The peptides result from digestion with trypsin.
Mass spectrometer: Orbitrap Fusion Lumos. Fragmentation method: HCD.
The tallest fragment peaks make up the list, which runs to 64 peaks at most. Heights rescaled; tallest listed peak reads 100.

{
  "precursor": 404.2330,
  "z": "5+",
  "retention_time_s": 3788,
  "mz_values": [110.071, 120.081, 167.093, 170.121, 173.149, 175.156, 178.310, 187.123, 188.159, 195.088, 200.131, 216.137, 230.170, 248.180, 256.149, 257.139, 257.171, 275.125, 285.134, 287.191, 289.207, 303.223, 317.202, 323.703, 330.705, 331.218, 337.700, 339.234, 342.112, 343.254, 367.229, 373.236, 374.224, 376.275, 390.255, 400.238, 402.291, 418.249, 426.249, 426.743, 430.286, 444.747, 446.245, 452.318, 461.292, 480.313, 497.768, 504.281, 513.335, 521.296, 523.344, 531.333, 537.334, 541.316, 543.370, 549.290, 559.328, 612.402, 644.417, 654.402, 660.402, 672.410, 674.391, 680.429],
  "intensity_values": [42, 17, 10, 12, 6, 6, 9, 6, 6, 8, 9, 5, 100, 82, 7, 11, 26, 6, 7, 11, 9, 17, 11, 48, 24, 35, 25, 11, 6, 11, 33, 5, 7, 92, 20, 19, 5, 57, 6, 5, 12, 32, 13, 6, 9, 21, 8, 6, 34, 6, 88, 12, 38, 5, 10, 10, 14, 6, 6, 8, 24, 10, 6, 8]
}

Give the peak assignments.
376.275: y1+
513.335: y2+
257.171: y2++
612.402: y3+
367.229: b1+
480.313: b2+
537.334: b3+
674.391: b4+
337.700: b4++
444.747: b6++
426.249: y5-H2O++
426.743: y5-NH3++
339.234: a1+
452.318: a2+
110.071: immonium H
120.081: immonium F
230.170: tag ion

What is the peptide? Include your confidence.
[TMT6plex]-HIGHVDFLQEVHK[TMT6plex] - 99%

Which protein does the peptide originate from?
Ethanolamine-phosphate cytidylyltransferase (Pcyt2, Q922E4), residues 244 to 256 (other genes whose proteins hold it: 1).

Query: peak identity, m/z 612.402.
m/z 612.402 corresponds to y3+, i.e. the last 3 residues (VHK), charge 1+.